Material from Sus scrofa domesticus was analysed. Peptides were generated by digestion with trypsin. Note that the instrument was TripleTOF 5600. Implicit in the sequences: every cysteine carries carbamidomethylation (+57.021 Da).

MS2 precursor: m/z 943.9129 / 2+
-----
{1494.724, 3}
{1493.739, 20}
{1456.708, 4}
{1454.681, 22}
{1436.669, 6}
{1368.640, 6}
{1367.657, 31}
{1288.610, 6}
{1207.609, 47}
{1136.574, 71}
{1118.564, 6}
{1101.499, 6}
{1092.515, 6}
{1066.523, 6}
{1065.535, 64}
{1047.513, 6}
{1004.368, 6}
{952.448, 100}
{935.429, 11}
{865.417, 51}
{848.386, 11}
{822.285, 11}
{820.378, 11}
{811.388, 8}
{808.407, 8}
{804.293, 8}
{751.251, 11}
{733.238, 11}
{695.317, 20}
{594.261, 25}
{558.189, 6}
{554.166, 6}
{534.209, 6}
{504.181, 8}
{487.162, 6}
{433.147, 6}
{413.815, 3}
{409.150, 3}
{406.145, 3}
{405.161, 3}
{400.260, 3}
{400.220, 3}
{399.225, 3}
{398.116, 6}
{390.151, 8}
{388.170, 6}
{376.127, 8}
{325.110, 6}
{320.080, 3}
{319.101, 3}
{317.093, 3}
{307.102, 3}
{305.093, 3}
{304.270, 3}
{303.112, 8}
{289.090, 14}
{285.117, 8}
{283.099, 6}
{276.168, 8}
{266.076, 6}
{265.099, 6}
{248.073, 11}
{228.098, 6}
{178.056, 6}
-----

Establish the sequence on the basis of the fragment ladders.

In neutral form, the 2+ precursor at m/z 943.9129 has a mass of 1885.811 Da.

Starting from water plus a proton (19.018), the y series reads from the C-terminus:
y2 276.168: +257.150 = maybe E + K, or R + T; order not shown
y ion 594.261: +318.093 = an unread stretch
y ion 695.317: +101.056 = T
y ion 808.407: +113.090 = L/I
y ion 865.417: +57.010 = G
y ion 952.448: +87.031 = S
y ion 1065.535: +113.087 = L/I
y ion 1136.574: +71.039 = A
y ion 1207.609: +71.035 = A
y ion 1367.657: +160.048 = C(+57.02)
y ion 1454.681: +87.024 = S
The whole peptide (MH+) lies 432.14 above the last y ion, matching an unread stretch

b series | from N-terminus | start H+ (1.007):
b2 248.073: +247.066 = maybe C(+57.02) + S; order not shown
b3 376.127: +128.054 = Q
b4 433.147: +57.020 = G
b ion 751.251: +318.104 = an unread stretch
b ion 822.285: +71.034 = A

From these steps alone: {247.066}QGSCAALSGLT{318.093}{257.150}. Each L may be isoleucine.

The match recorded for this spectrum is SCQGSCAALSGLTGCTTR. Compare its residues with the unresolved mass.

SC[Carbamidomethyl] accounts for the 247.066 gap (calc. 247.063).
GC[Carbamidomethyl]T accounts for the 318.093 gap (calc. 318.100).
TR accounts for the 257.150 gap (calc. 257.149).
Calculated mass 1885.808 Da; observed 1885.811 Da.

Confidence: 0.99
What each peak is:
- 248.073: b2
- 276.168: y2
- 303.112: int CAA
- 305.093: int GSC
- 376.127: b3
- 433.147: b4
- 594.261: y5
- 695.317: y6
- 733.238: b7-H2O
- 751.251: b7
- 808.407: y7
- 811.388: y16-H2O²⁺
- 820.378: y16²⁺
- 822.285: b8
- 848.386: y8-NH3
- 865.417: y8
- 935.429: y9-NH3
- 952.448: y9
- 1047.513: y10-H2O
- 1065.535: y10
- 1118.564: y11-H2O
- 1136.574: y11
- 1207.609: y12
- 1367.657: y13
- 1436.669: y14-H2O
- 1454.681: y14